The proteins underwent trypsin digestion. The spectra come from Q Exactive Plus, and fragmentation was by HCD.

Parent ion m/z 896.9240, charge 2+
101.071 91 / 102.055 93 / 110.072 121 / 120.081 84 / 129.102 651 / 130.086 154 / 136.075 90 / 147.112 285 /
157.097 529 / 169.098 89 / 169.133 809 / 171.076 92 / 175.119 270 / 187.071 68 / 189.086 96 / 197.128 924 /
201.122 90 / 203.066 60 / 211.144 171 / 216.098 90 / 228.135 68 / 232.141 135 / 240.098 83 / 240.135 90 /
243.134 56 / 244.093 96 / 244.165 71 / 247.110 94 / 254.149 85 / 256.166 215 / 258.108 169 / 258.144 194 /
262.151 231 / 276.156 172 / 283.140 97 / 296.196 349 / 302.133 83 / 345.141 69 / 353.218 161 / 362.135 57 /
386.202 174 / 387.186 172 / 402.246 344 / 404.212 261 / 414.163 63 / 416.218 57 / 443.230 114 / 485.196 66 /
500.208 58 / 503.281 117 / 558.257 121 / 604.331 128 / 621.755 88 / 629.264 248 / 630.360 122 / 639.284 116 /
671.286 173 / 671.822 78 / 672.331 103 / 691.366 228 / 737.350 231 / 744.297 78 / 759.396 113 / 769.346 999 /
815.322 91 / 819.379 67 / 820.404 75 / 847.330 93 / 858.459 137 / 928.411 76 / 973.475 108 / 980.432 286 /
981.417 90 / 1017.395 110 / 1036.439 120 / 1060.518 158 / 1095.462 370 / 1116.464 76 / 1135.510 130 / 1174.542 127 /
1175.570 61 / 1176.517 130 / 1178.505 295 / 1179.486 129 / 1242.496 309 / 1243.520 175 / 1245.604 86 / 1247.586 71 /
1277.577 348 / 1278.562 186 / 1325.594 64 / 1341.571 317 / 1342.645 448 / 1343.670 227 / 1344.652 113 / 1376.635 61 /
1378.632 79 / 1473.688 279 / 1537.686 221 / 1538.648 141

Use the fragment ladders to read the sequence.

With a charge of 2+, the precursor at m/z 896.9240 amounts to 1791.833 Da as a neutral molecule.

In the y series, reading runs from the C-terminus and begins at water plus a proton (19.018):
y1 147.112: +128.094 = K
y2 276.156: +129.044 = E
y3 404.212: +128.056 = Q
y4 503.281: +99.069 = V
y5 604.331: +101.050 = T
y6 691.366: +87.035 = S
y7 820.404: +129.038 = E
y8 980.432: +160.028 = C(+57.02)
y9 1095.462: +115.030 = D
y10 1242.496: +147.034 = M(+15.99)
y11 1341.571: +99.075 = V
y13 1537.686: +196.115 = perhaps P + V (order unknown)
Last y -> MH+ (whole peptide): 255.15 = perhaps R + V (order unknown)

The b ladder begins at 1.007 (a proton) and is read from the N-terminus:
b ion 157.097: +156.090 = perhaps R, or G + V (order unknown)
b ion 256.166: +99.069 = V
b ion 353.218: +97.052 = P

Between the cleavages of b 353.218 and y 1341.571, by the precursor mass: 99.06 = V

What the steps support is [156.090 Da]VPVVM[+15.9949]DC[+57.0215]ESTVQEK; they leave the rest open.

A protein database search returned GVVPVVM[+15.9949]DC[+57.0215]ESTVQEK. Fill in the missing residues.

- GV: calculated 156.090, observed 156.090
The whole peptide comes to 1791.838 Da, against 1791.833 measured.

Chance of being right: 0.99
Ions assigned: imm. Q 101.07, imm. E 102.06, a2 129.10, y1-NH3 130.09, y1 147.11, b2 157.10, b3 256.17, y2-H2O 258.14, y2 276.16, internal-VVP 296.20, b4 353.22, internal-VM[+15.9949]D 362.14, y3-H2O 386.20, y3-NH3 387.19, y3 404.21, internal-PVVM[+15.9949] 443.23, y4 503.28, internal-PVVM[+15.9949]D 558.26, y5 604.33, y10++ 621.76, y11-CH4SO++ 639.28, y11++ 671.29, y6 691.37, y13-CH4SO++ 737.35, y13++ 769.35, y7 820.40, y8 980.43, y9 1095.46, y10-CH4SO 1178.51, y10 1242.50, y11 1341.57, y12-CH4SO 1376.64, y13-CH4SO 1473.69, y13 1537.69
Likely also present: TSSSSPANSDVEIDGIGR, charge 2, m/z 896.42; its peaks: y1 175.12, b2 189.09, y2 232.14, y4 402.25, y6 630.36, y7 759.40, y12 1245.60